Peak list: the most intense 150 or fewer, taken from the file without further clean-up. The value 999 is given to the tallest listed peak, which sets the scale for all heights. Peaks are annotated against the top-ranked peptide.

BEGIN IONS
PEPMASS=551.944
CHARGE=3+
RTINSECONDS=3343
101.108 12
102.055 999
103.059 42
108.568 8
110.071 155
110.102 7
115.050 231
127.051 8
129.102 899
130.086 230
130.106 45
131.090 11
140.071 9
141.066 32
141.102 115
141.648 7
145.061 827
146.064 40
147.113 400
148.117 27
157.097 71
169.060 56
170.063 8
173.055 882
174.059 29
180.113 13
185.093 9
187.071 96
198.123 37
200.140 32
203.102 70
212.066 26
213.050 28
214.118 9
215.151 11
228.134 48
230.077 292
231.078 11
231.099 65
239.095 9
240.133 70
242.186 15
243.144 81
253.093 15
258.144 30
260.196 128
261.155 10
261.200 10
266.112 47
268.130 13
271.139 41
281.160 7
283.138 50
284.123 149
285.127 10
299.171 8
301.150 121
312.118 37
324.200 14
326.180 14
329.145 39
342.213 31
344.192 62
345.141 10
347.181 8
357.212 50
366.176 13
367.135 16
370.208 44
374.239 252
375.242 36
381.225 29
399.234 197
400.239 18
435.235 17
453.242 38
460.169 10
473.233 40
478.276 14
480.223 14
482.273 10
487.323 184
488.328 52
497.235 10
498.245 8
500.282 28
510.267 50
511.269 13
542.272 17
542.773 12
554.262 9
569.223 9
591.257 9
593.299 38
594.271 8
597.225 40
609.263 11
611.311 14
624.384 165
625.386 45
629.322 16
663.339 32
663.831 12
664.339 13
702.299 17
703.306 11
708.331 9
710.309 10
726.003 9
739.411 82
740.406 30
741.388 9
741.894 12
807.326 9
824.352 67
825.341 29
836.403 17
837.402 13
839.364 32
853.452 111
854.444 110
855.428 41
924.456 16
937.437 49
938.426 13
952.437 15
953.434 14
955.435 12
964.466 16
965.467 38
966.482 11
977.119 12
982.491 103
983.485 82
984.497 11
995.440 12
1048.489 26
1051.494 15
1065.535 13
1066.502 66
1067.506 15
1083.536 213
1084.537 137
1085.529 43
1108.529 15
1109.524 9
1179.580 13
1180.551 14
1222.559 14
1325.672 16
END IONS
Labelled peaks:
101.108 imm. K
102.055 imm. E
103.059 imm. E+i
110.071 imm. H
129.102 y1-H2O
130.086 y1-NH3
130.106 y1-H2O+i
131.090 y1-NH3+i
145.061 a1
146.064 a1+i
147.113 y1
148.117 y1+i
157.097 internal GV
173.055 b1
174.059 b1+i
200.140 internal IN-CO
203.102 internal TE-CO
212.066 b2-H2O
228.134 internal IN
230.077 b2
231.078 b2+i
231.099 internal TE
242.186 y2-H2O
253.093 internal DH
260.196 y2
261.200 y2+i
301.150 a3
329.145 b3
345.141 internal TEN
357.212 y3-NH3
366.176 internal DHI
367.135 internal NDH
370.208 y6^2
374.239 y3
375.242 y3+i
473.233 internal KTEN
478.276 internal HINL
480.223 internal NDHI
487.323 y4
488.328 y4+i
624.384 y5
625.386 y5+i
663.339 y11^2
739.411 y6
741.388 y13^2
741.894 y13^2+i
853.452 y7
1179.580 y10-H2O
1180.551 y10-NH3
1325.672 y11
Rank 1: [+43.0058]-EGVKTENNDHINLK [0.95]
Molecular formula: C68H112N22O26 | From protein: Small ubiquitin-related modifier 2 (SUMO2, P61956) | Location: 8-21 | Species: Homo sapiens | Observed mass: 1652.810 Da

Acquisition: organism=Homo sapiens. Sample details: material: cells; method: Q Exactive LC-MS/MS. Fragmentation was carried out by HCD.